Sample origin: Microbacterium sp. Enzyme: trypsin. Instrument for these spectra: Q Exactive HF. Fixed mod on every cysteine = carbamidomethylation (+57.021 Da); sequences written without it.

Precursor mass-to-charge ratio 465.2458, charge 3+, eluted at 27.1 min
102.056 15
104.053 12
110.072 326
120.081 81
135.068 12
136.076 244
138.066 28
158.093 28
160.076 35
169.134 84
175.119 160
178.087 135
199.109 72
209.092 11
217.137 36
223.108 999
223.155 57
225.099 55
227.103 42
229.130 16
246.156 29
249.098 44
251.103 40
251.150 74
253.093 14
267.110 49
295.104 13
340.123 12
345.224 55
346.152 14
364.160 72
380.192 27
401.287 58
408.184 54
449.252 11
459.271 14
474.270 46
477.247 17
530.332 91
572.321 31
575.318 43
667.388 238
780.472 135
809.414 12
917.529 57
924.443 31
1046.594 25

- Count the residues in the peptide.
  Residues: 11.

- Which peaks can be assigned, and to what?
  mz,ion
175.119,y1
401.287,y3
530.332,y4
667.388,y5
780.472,y6
917.529,y7
459.271,y7^2+
572.321,y9^2+
251.103,b2
158.093,y1-17
223.108,a2
199.109,internal-PE-28
209.092,internal-PE-18
223.155,internal-HL-28
227.103,internal-PE
249.098,internal-EH-18
251.150,internal-HL
267.110,internal-EH
346.152,internal-PEH-18
364.160,internal-PEH
380.192,internal-EHL
477.247,internal-PEHL
102.056,E immonium
110.072,H immonium
136.076,Y immonium

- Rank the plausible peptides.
  SYPEHLHELIR (secure)
Another precursor seems to contribute: LMSHDSFTEVAR [z=3] - y2 246.156, y3 345.224, y4 474.270, y5 575.318, y7 809.414, y8 924.443